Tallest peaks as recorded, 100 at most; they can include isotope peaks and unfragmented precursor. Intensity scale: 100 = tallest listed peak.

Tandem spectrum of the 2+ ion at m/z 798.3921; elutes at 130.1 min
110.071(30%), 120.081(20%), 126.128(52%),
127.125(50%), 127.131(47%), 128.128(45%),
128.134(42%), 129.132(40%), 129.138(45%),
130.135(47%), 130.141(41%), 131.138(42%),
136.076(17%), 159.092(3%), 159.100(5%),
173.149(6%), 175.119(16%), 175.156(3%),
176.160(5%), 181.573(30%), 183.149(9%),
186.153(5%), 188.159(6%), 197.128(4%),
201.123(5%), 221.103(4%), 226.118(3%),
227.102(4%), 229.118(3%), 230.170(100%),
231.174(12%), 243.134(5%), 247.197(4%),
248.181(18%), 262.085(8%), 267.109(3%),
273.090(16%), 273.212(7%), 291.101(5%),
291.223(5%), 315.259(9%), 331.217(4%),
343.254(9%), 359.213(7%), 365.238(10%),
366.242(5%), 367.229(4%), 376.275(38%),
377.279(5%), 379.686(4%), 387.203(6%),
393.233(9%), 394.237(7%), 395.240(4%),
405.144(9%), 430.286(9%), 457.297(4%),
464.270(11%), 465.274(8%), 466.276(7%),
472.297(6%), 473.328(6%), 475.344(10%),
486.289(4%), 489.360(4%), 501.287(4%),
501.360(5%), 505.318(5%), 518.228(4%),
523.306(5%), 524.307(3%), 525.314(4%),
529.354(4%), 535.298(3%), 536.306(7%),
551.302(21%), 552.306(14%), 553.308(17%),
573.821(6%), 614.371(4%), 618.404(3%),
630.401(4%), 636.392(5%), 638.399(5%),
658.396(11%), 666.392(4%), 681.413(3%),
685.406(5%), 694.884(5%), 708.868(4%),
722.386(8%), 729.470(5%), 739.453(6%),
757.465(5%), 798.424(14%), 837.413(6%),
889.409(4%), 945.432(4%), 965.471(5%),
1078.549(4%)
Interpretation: [Acetyl]-TM[Oxidation]NLLQDWC[Carbamidomethyl]K[TMT6plex] (probable)
Theoretical neutral mass: 1594.7686 Da
Precursor mass error: +0.6 ppm
Explained intensity: 55%
Protein match: PNMA family member 8B (Pnma8b, G3X9N3)
Location: 2-11
Residues the ladder does not order: T1-M2
Annotation:
* 126.128 = reporter
* 127.125 = reporter
* 127.131 = reporter
* 128.128 = reporter
* 128.134 = reporter
* 129.132 = reporter
* 129.138 = reporter
* 130.135 = reporter
* 130.141 = reporter
* 131.138 = reporter
* 159.092 = W immonium
* 227.102 = b2-CH4SO+
* 230.170 = whole tag
* 231.174 = whole tag 13C
* 273.090 = b2-H2O+
* 291.101 = b2+
* 376.275 = y1+
* 377.279 = y1+ 13C
* 405.144 = b3+
* 518.228 = b4+
* 536.306 = y2+
* 722.386 = y3+
* 837.413 = y4+
* 965.471 = y5+
* 1078.549 = y6+

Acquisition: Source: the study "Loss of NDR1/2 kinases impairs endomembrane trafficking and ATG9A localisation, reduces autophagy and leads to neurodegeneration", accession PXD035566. Biological source: Mus musculus. The sample: strain: C57BL/6J background; material: hippocampus; time: postnatal day 20; extract: total proteome (phospho-enrichment flow-through), high-pH reversed-phase fraction; tmt mix: 5 control and 5 Ndr1/2 double knockout hippocampi; fraction: high-pH fraction 4. Proteins were subjected to digestion with trypsin. Acquisition details: instrument Orbitrap Eclipse, fragmentation HCD.